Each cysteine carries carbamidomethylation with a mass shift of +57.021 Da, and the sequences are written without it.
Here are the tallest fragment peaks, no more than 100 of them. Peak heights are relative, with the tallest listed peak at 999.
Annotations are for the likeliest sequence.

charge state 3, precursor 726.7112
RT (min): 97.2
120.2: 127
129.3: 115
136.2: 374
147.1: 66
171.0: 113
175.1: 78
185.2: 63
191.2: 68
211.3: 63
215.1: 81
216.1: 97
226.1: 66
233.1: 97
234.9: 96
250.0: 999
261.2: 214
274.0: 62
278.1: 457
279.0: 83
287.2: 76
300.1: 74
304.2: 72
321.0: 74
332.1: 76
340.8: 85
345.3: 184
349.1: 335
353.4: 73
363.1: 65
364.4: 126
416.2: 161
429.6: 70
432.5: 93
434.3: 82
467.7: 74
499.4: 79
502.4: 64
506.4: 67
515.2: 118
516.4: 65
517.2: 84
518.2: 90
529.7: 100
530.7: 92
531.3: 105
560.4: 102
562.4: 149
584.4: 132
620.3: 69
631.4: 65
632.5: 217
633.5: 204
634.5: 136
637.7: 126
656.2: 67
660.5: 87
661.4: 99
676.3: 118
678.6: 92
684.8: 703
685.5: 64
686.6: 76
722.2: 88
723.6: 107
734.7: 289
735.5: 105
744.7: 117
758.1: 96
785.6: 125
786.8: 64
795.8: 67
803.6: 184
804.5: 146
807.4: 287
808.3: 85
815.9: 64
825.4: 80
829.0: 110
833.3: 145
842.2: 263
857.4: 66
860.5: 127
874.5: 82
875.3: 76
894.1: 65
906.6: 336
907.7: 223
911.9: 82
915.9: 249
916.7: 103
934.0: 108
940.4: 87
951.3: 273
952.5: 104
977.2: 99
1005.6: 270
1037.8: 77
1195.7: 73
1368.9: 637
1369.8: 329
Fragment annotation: 120.2 is imm. F; 136.2 is imm. Y; 175.1 is y1; 250.0 is a2; 261.2 is b2-NH3; 278.1 is b2; 321.0 is a3; 332.1 is b3-NH3; 349.1 is b3; 506.4 is y4; 620.3 is y5-NH3; 684.8 is y12 2+; 686.6 is b12 2+; 734.7 is y13 2+; 807.4 is y7; 808.3 is y7 13C; 842.2 is y15 2+; 906.6 is y8; 907.7 is y8 13C; 915.9 is y16 2+; 951.3 is y17 2+; 1005.6 is y9; 1368.9 is y12; 1369.8 is y12 13C
Potential peptides:
#1 NYAFNTVPEHVVGLMFALR: confident
Formula: C101H152N26O26S
Calculated monoisotopic mass: 2177.1092 Da
Mass error: +1.2 ppm
Share of listed intensity explained: 48%
Cleavages seen: 10 of 18
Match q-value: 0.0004
Measured neutral mass: 2177.112 Da
Stretches of unproven order: N1-Y2, N5-T6, P8-H10, G13-M15, F16-L18

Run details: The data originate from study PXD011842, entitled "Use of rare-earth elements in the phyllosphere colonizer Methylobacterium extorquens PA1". Source species: Methylorubrum extorquens PA1. Experimental condition: strain: PA1; material: bacterial cells. Proteolysis was carried out with trypsin. Acquired on Orbitrap Fusion with HCD. Fragment m/z values are accurate only to about 0.5.